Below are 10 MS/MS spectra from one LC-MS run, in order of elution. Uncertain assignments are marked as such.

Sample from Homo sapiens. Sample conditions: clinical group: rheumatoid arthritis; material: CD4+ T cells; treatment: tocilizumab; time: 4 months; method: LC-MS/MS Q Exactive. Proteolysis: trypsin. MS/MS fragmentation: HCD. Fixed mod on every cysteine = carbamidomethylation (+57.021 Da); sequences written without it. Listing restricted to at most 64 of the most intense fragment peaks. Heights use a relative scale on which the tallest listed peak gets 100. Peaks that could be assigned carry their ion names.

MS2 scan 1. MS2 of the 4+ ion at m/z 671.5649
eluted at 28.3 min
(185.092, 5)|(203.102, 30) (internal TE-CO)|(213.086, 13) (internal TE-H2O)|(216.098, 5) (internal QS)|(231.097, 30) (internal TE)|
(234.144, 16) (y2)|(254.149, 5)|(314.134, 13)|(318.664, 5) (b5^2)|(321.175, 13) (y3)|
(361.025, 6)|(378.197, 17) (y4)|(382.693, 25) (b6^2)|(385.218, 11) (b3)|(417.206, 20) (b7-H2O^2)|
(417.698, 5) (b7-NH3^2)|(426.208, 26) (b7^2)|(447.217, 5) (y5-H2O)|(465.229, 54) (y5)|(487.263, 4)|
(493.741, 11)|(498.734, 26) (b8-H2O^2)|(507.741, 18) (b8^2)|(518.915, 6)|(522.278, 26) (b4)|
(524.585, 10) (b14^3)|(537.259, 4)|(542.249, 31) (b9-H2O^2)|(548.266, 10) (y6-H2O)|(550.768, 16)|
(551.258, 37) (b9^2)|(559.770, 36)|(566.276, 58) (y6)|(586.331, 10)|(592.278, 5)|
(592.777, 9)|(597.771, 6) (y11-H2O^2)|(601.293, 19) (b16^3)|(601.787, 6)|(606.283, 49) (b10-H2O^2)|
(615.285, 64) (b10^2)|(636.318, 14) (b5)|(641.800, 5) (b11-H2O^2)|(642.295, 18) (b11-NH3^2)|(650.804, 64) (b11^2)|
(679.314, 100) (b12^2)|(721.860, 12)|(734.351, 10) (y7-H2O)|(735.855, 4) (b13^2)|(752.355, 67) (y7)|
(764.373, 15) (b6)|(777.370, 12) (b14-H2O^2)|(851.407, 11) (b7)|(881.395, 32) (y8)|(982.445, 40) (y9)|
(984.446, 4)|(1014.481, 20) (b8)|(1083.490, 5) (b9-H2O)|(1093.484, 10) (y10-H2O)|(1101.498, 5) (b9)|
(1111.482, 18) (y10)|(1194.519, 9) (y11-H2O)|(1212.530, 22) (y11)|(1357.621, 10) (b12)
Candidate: RVEHNQSYSQAGITETEWTSGSSK isolated at M+1 (prob. 90%)

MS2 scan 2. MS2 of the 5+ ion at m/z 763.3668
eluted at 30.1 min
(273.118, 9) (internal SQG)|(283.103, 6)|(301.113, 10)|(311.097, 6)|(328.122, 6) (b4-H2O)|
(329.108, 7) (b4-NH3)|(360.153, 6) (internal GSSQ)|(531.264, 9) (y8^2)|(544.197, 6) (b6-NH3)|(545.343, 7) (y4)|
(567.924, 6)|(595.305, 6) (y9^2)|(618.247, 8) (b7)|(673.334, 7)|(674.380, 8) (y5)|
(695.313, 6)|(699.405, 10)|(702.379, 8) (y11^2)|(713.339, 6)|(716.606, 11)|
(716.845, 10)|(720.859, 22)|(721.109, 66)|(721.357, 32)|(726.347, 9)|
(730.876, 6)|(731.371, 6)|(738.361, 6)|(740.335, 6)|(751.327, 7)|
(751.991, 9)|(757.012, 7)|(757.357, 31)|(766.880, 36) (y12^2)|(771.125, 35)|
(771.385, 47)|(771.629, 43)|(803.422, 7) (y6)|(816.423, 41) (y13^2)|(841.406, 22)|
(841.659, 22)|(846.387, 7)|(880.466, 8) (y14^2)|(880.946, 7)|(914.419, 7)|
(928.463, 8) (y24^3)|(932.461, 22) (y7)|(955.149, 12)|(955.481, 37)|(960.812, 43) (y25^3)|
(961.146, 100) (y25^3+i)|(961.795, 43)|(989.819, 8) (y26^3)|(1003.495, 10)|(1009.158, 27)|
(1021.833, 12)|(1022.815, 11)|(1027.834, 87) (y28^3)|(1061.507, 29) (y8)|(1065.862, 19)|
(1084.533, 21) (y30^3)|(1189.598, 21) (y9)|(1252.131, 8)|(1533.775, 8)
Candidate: NSGSSQGLGGSPGSHSHTTMANKVETLKEEEEELKR isolated at M+1 (prob. 80%) or NSGSSQGLGGSPGSHSHTTMAN[Deamidated]KVETLKEEEEELKR (prob. 5%)
The extra dalton could be deamidation or an isotope peak.

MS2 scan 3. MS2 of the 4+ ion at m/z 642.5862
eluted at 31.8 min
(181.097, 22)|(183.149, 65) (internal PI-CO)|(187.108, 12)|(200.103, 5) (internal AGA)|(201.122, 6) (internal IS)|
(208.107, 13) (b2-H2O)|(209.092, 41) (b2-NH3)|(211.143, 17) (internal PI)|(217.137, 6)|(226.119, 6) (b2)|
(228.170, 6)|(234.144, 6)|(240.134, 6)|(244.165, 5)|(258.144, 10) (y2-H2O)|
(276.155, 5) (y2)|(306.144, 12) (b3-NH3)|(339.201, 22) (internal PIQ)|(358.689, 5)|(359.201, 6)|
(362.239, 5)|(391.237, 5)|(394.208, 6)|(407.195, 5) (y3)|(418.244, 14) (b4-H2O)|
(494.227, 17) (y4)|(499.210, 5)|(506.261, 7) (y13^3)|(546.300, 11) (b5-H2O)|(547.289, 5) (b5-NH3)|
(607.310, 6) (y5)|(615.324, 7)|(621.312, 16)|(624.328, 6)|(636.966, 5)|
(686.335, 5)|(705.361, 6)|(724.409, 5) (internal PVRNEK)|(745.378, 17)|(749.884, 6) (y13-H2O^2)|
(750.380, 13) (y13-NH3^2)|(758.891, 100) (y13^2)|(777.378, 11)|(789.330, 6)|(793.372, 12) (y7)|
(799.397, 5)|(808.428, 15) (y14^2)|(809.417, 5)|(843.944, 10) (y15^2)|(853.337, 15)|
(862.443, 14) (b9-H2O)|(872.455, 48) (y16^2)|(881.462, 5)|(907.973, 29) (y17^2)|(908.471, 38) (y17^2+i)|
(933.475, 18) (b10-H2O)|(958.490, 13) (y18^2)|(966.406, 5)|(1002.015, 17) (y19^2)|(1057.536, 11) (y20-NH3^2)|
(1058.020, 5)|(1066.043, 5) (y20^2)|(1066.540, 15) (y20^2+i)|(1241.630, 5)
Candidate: QPPIQSTAGAVPVRNEKGEISMEK isolated at M+1 (prob. 90%)

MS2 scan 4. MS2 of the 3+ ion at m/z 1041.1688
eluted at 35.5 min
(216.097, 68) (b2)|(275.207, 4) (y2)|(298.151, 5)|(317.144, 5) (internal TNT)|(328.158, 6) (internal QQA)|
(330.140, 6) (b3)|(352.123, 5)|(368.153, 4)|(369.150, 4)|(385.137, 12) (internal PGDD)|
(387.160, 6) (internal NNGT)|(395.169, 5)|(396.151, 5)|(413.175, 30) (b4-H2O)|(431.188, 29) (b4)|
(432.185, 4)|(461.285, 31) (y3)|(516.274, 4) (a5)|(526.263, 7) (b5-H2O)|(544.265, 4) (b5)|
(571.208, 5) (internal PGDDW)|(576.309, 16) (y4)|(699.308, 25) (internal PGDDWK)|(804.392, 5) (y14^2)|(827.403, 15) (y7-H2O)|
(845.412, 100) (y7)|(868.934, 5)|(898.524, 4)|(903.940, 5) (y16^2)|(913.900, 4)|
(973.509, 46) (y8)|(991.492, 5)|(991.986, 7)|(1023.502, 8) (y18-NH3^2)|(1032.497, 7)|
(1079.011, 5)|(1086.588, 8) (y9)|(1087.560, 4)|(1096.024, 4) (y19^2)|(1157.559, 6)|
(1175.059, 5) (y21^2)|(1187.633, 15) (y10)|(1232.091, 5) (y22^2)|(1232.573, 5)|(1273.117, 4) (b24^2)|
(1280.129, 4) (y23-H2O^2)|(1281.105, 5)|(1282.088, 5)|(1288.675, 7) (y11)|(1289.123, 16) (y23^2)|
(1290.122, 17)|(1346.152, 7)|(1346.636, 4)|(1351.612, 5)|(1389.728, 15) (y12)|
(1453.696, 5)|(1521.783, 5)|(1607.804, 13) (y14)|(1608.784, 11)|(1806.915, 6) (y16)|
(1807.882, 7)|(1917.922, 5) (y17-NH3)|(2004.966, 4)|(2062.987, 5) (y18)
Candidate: NTNTINNGTQQQAQSMTTTIKPGDDWKK isolated at M+1 (prob. 50%) or NTNTINN[Deamidated]GTQQQAQSMTTTIKPGDDWKK (prob. 20%) or NTNTIN[Deamidated]NGTQQQAQSMTTTIKPGDDWKK (prob. 10%) or none of these (prob. 20%)

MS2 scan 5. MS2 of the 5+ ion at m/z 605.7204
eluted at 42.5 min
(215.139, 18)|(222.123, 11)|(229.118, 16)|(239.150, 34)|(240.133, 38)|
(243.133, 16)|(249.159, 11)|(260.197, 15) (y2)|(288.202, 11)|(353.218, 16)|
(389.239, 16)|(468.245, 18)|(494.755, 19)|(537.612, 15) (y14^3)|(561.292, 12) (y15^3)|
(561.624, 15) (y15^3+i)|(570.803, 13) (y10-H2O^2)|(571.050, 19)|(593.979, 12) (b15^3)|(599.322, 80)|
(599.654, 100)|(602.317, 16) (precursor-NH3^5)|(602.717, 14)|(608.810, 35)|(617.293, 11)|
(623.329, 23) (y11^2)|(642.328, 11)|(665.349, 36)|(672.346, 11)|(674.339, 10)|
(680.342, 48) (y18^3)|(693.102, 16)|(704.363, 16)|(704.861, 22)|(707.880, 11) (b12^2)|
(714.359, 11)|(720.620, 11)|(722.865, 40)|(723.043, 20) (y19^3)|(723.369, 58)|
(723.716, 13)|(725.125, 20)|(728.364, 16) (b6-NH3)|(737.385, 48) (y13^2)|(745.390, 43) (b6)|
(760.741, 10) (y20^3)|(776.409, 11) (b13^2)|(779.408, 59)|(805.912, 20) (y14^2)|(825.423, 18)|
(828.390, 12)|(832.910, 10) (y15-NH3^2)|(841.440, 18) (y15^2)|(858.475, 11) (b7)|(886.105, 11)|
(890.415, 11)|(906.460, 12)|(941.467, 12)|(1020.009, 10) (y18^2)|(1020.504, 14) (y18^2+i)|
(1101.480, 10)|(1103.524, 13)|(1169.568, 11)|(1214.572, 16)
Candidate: KKLEMDLKDLEAHIDSANKNRDEAIK (prob. 90%)

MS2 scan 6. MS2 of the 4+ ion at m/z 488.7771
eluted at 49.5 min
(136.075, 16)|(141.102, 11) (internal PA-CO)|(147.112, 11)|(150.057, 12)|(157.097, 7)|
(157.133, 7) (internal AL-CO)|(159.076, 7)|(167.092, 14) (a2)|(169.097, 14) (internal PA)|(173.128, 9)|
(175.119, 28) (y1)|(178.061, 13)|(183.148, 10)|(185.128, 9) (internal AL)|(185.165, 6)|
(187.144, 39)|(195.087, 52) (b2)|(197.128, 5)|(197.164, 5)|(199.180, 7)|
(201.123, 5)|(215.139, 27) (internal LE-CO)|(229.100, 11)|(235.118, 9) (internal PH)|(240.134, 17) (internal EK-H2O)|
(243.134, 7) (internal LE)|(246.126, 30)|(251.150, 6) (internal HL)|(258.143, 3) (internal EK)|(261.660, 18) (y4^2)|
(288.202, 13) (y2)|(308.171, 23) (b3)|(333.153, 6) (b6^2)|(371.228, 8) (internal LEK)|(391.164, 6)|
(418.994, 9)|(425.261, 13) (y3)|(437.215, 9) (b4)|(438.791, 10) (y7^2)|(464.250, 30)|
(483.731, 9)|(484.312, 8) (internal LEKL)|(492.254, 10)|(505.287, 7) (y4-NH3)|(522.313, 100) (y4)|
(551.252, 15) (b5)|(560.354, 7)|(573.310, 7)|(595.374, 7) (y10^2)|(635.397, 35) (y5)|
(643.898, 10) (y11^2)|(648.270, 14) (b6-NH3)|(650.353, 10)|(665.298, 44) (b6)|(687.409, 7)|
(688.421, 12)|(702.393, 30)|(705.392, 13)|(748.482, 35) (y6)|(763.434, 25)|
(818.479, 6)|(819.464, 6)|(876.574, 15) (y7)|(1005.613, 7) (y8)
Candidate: GHLENNPALEKLLPHIR isolated at M+1 (prob. 90%)

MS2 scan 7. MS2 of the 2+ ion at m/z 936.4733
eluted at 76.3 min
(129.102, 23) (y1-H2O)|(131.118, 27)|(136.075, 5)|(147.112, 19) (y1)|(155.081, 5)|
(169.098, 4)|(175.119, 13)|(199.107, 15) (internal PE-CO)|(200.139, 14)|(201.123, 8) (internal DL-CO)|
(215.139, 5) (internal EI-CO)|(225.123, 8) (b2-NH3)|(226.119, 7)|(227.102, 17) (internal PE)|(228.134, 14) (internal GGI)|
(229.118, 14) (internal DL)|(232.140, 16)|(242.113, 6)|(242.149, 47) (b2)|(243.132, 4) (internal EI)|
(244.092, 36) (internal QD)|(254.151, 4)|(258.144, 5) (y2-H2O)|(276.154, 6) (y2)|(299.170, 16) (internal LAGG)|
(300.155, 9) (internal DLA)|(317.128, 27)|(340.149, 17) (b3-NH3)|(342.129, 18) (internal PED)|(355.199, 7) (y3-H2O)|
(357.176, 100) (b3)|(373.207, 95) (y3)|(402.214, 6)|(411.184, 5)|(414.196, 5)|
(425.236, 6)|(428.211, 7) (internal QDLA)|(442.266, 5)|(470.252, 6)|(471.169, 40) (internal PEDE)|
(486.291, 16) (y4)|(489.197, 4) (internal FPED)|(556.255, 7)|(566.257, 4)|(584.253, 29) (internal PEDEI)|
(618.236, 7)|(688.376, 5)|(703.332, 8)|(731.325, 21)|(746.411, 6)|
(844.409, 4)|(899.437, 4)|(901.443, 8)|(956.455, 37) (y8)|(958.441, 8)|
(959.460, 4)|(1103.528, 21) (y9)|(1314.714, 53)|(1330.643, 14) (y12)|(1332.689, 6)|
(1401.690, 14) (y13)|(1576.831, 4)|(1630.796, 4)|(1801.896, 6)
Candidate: LQDLAGGIFPEDEIPEK isolated at M+1 (prob. 90%)

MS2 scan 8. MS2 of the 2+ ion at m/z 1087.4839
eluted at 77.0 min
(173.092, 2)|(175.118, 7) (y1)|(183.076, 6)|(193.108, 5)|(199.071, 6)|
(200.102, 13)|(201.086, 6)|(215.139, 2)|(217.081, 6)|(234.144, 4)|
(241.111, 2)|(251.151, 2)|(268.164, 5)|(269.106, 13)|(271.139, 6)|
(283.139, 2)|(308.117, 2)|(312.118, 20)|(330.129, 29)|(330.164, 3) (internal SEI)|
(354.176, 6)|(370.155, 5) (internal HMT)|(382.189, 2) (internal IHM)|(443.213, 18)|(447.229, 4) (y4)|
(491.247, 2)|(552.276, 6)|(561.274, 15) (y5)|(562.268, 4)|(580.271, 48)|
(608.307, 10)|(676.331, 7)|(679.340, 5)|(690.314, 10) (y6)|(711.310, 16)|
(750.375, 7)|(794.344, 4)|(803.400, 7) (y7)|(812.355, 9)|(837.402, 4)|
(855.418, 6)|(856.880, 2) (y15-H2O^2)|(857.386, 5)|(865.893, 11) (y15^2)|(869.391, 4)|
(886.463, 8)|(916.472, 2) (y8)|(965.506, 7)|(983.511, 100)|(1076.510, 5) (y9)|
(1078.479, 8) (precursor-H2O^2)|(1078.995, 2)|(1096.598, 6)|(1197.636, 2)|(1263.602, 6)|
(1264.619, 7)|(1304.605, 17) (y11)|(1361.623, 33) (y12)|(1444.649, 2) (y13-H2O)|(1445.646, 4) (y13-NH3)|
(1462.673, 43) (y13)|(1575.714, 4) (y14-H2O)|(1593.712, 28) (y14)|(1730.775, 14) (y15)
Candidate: [Carbamyl]-ASEIHMTGPMCLIENTNGR (prob. 90%)

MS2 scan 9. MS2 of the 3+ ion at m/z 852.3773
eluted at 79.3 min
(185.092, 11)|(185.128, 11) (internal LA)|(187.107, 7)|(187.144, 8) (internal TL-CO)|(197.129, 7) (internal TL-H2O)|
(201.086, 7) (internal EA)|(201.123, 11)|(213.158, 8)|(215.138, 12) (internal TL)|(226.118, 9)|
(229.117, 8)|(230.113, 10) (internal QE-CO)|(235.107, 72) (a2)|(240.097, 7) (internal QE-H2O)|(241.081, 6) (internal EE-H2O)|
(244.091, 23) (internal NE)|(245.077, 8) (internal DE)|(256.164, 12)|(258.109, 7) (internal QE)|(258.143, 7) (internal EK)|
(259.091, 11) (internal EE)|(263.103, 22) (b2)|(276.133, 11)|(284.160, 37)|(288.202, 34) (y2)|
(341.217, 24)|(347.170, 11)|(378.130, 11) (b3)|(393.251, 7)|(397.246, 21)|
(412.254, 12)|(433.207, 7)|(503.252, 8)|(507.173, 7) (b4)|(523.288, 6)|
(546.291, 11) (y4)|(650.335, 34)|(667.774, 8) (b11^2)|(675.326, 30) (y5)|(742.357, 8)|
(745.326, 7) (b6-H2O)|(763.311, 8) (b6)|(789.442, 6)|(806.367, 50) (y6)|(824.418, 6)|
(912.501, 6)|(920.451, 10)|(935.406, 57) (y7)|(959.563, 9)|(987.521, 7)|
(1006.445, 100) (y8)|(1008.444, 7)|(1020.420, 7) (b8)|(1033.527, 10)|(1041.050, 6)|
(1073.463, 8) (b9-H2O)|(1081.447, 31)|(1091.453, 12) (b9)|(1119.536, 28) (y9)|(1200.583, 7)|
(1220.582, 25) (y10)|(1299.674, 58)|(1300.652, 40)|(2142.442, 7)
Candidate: DFDEKQQEANETLAEMEEELR isolated at M+1 (prob. 90%)

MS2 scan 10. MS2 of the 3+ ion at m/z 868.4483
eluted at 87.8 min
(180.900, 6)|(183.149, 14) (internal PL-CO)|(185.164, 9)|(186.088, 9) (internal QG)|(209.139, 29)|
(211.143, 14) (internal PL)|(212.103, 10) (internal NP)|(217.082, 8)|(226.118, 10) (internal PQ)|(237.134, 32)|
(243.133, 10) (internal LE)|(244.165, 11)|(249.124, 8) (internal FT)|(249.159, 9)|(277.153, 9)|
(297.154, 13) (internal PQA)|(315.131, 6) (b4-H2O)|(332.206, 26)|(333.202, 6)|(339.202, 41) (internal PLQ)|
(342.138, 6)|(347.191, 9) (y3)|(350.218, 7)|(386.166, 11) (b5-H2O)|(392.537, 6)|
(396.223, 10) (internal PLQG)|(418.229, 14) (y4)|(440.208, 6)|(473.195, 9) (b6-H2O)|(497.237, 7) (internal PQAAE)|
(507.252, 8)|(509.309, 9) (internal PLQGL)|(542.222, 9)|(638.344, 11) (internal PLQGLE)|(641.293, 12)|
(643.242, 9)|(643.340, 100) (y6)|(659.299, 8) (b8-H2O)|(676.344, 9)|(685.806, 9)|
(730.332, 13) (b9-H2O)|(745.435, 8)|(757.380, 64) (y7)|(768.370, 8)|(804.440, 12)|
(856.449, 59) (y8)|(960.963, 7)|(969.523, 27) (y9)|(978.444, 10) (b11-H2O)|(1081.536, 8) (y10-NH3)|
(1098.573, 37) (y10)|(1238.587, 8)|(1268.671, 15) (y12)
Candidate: SSGTASSVAFTPLQGLEIVNPQAAEK isolated at M+1 (prob. 90%)